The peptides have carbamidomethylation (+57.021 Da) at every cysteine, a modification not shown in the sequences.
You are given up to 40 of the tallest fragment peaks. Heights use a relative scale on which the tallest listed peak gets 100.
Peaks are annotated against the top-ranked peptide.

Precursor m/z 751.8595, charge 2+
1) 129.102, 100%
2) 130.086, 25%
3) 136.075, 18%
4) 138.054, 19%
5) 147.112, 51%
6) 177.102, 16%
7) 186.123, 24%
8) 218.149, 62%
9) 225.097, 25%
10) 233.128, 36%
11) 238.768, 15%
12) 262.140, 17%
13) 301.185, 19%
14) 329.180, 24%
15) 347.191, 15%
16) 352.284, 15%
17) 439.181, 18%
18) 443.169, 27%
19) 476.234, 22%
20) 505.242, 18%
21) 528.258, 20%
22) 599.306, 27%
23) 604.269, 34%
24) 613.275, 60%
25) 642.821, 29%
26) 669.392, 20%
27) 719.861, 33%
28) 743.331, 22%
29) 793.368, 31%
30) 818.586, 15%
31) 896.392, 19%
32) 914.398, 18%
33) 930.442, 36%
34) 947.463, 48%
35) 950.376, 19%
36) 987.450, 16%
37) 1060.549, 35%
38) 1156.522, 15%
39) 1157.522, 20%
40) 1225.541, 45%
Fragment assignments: y1-H2O at 129.102, y1-NH3 at 130.086, y1 at 147.112, y2 at 218.149, internal-SH at 225.097, y3-H2O at 329.180, y3 at 347.191, b4 at 443.169, y4 at 476.234, b9-H2O^2 at 505.242, y10^2 at 599.306, y11^2 at 642.821, parent-CH4SO^2 at 719.861, b8-H2O at 896.392, b8 at 914.398, y8-NH3 at 930.442, y8 at 947.463, y9 at 1060.549, b10 at 1156.522, b10 13C at 1157.522
Interpretation: AM[Oxidation]SHIQETIEEAK, probability 0.99
Theoretical neutral mass: 1501.7083 Da
Precursor mass error: -2.5 ppm
Matched intensity: 58%
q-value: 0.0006
Species: Flavobacterium johnsoniae
Measured neutral mass: 1501.704 Da
Stretches of unproven order: A1-M2, Q6-T8

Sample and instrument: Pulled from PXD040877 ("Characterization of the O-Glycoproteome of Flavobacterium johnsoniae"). The material is from Flavobacterium johnsoniae UW101. The sample: strain: UW101; extract: SDS-PAGE gel bands, trypsin digest. The digest was prepared with trypsin. The instrument was Orbitrap Fusion Lumos.